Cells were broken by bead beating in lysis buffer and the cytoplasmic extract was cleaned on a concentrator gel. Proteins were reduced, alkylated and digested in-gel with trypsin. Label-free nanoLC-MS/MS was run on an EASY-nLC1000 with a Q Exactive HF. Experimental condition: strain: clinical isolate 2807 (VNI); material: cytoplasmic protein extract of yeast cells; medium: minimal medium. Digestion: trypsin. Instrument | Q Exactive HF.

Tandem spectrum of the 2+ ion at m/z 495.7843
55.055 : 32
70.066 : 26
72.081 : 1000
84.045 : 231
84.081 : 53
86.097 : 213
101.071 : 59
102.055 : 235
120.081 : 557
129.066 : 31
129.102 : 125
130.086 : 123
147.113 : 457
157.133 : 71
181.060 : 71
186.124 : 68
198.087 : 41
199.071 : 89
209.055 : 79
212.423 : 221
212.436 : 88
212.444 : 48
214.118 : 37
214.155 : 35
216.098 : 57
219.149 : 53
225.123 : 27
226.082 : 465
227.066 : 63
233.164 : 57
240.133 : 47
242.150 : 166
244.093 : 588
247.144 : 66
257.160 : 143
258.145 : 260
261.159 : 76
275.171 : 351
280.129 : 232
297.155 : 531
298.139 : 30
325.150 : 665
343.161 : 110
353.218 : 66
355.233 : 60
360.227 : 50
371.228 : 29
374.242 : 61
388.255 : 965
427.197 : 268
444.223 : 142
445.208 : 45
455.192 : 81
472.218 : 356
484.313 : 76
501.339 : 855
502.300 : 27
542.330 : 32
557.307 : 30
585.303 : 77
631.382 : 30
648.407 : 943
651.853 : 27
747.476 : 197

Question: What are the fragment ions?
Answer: y1 = 147.11, y2 = 275.17, y3 = 388.26, y4 = 501.34, y5 = 648.41, y6 = 747.48, y6++ = 374.24, b2 = 244.09, b3 = 343.16, y1-H2O = 129.10, y1-NH3 = 130.09, y2-H2O = 257.16, y2-NH3 = 258.15, y3-NH3 = 371.23, y4-NH3 = 484.31, y5-NH3 = 631.38, b2-H2O = 226.08, b2-NH3 = 227.07, b3-H2O = 325.15, b4-H2O = 472.22, b5-H2O = 585.30, a1 = 102.06, a2 = 216.10, internal-NV-CO = 186.12, internal-NV = 214.12, internal-LQ-CO = 214.16, internal-VF-CO = 219.15, internal-FI-CO = 233.16, internal-LQ = 242.15, internal-VF = 247.14, internal-FI = 261.16, internal-ILQ = 355.23, internal-VFI = 360.23, internal-FILQ = 502.30, V immonium = 72.08, E-H2O immonium = 84.05, K-NH3 immonium = 84.08, L/I immonium = 86.10, Q immonium = 101.07, F immonium = 120.08

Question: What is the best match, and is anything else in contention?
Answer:
- ENVFILQK [0.99]

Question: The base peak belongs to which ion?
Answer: m/z 72.081 = V immonium; the immonium ion of valine.

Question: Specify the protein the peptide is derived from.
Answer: Aldose reductase (CNAG_05521, J9VWX4), residues 69 to 76.

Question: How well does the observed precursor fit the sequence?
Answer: Calculation gives m/z 495.7846, hence an error of -0.5 ppm.

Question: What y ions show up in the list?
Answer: y1, y2, y3, y4, y5 and y6.